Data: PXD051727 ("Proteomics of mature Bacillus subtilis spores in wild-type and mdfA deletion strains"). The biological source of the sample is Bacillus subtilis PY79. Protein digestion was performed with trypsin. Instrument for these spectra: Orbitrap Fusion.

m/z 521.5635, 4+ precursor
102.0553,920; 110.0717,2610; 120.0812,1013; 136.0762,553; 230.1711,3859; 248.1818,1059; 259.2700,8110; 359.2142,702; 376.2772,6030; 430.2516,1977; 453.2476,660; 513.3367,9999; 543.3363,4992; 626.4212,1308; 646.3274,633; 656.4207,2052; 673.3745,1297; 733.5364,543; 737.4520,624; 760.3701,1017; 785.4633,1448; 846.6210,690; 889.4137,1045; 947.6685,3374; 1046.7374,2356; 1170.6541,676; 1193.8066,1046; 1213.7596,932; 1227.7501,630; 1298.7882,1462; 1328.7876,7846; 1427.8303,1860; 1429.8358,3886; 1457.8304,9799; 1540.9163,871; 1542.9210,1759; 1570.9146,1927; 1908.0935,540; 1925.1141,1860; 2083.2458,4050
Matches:
1) (tmt)-EALLEAK(tmt)DEIHK(tmt) [near certain, 99%]
Formula: C85[13C]12H162N19[15N]3O27 | Theoretical neutral mass: 2082.2293 Da | Mass error: -2.1 ppm | Matched intensity: 74% | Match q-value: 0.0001 | Protein: Ribonuclease Y (rny, O31774) | Location: 57-68 | Organism: Bacillus subtilis | Precursor neutral mass: 2082.225 Da
Ion assignments:
102.0553,920 [immonium E]; 110.0717,2610 [immonium H]; 120.0812,1013 [unassigned]; 136.0762,553 [unassigned]; 230.1711,3859 [whole tag]; 248.1818,1059 [unassigned]; 259.2700,8110 [unassigned]; 359.2142,702 [b1]; 376.2772,6030 [y1]; 430.2516,1977 [b2]; 453.2476,660 [unassigned]; 513.3367,9999 [y2]; 543.3363,4992 [b3]; 626.4212,1308 [y3]; 646.3274,633 [unassigned]; 656.4207,2052 [b4]; 673.3745,1297 [int EAK(tmt)D]; 733.5364,543 [unassigned]; 737.4520,624 [y4-H2O]; 760.3701,1017 [unassigned]; 785.4633,1448 [b5]; 846.6210,690 [unassigned]; 889.4137,1045 [unassigned]; 947.6685,3374 [unassigned]; 1046.7374,2356 [unassigned]; 1170.6541,676 [unassigned]; 1193.8066,1046 [unassigned]; 1213.7596,932 [b7]; 1227.7501,630 [y6]; 1298.7882,1462 [y7]; 1328.7876,7846 [b8]; 1427.8303,1860 [y8]; 1429.8358,3886 [a9]; 1457.8304,9799 [b9]; 1540.9163,871 [y9]; 1542.9210,1759 [a10]; 1570.9146,1927 [b10]; 1908.0935,540 [unassigned]; 1925.1141,1860 [unassigned]; 2083.2458,4050 [precursor]